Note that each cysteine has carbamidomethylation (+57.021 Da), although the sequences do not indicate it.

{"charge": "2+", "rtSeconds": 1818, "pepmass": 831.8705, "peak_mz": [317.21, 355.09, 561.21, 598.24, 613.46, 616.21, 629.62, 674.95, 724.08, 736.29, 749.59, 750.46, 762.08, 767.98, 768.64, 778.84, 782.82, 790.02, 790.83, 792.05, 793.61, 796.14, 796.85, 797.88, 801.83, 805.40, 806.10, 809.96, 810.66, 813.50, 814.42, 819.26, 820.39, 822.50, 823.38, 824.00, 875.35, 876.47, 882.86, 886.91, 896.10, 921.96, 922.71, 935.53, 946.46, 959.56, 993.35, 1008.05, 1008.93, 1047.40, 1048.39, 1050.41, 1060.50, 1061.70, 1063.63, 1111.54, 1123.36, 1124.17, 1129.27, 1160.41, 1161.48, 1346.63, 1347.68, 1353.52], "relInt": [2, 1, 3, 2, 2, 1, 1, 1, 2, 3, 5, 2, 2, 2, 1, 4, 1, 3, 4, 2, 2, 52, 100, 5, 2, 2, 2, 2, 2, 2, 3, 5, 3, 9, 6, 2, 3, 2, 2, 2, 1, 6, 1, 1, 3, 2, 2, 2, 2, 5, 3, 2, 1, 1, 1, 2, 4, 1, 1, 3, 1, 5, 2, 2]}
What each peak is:
875.35: y7
946.46: y8
1047.40: y9
1160.41: y10
1346.63: y12
1050.41: b10
1353.52: b13
822.50: parent-H2O 2+
1048.39: y9 13C
1161.48: y10 13C
1347.68: y12 13C
Interpretation: CGVGEITAFDTSDYK
Estimated probability: 90%
PTMs: only the fixed ones
Calculated mass: 1661.7243 Da
Precursor error: +1.3 ppm
Explained intensity: 13%
Backbone bonds with an ion: 7 of 14
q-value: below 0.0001
Order not fixed by the main ion series: C1-V3, G4-E5, F9-D10, T11-D13, Y14-K15

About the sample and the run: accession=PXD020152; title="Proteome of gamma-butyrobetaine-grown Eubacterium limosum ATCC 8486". The sample material stems from Eubacterium limosum. Conditions of this sample: strain: ATCC 8486; genome: CP019962.1; material: cells; treatment: gamma-butyrobetaine as growth substrate; dose: 50 mM; medium: defined anaerobic low salt medium. The peptides result from digestion with trypsin. Note that the instrument was Orbitrap Fusion. Fragment m/z values are accurate only to about 0.5.